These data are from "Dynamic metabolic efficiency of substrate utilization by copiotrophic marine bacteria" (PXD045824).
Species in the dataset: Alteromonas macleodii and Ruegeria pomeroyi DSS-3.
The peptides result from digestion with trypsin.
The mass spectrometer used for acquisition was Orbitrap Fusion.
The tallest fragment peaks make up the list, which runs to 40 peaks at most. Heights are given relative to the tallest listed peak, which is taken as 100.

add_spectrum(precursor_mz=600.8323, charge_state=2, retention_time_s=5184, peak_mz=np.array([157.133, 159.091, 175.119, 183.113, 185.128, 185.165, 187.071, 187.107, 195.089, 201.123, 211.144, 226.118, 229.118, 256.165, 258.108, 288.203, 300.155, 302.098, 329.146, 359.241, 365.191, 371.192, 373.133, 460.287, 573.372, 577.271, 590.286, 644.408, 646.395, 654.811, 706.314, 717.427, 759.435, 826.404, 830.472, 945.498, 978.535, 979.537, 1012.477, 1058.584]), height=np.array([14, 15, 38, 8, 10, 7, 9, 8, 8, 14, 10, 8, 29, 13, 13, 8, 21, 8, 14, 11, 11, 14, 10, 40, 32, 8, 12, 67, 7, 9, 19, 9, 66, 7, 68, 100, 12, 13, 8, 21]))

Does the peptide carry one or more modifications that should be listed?
Negative.

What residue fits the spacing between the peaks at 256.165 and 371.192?
The separation is 115.027, consistent with aspartate (D) at residue mass 115.027.

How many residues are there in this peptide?
A total of 12 residues.

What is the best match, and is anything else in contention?
AALDADAITAIR
Posterior probability: 99%
Alternative assignments: none close

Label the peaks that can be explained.
ion	m/z
y_9	945.498
y_8	830.472
y_6	644.408
y_7	759.435
y_4	460.287
y_1	175.119
y_5	573.372
int LD	229.118
int ALD	300.155
y_10	1058.584
b_4	371.192
int LD-28	201.123
int AL-28	157.133
int ADA	258.108
b_3	256.165
y_3	359.241
int DADA	373.133
int AL	185.128
int DA	187.071
int DAD	302.098
y_2	288.203